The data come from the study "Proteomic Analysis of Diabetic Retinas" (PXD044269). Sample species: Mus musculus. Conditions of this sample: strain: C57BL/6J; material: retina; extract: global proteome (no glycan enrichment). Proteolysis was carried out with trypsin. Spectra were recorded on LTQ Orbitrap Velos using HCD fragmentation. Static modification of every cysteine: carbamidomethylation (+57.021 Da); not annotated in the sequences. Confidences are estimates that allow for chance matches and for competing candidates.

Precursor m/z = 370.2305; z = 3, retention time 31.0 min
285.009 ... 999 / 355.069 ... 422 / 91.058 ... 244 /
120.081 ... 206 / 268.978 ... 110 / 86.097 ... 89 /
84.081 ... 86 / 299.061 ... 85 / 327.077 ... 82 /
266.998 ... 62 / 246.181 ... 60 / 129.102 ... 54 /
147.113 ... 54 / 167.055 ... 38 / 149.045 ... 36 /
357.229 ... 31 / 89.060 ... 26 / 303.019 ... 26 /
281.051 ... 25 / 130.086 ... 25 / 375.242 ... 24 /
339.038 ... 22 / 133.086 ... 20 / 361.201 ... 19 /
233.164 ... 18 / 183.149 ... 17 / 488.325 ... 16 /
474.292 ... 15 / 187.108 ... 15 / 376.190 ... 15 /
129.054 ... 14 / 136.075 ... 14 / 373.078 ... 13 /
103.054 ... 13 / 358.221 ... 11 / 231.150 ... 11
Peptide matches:
- KFVIFLDVK	95%
Chemical formula: C56H89N11O12; Theoretical neutral mass: 1107.6692 Da; Matched intensity: 22%; Backbone bonds with an ion: 5 of 8; Protein match: Alpha-crystallin A chain (Cryaa, P24622); Location: 93-101; Species: Mus musculus; Specificity: one end was not made by the enzyme
Ions assigned:
imm. K-NH3: 84.081
imm. L/I: 86.097
imm. F: 120.081
y1-H2O: 129.102
y1-NH3: 130.086
y1: 147.113
y2: 246.181
b3-H2O: 357.229
b3: 375.242
y4: 474.292
b4: 488.325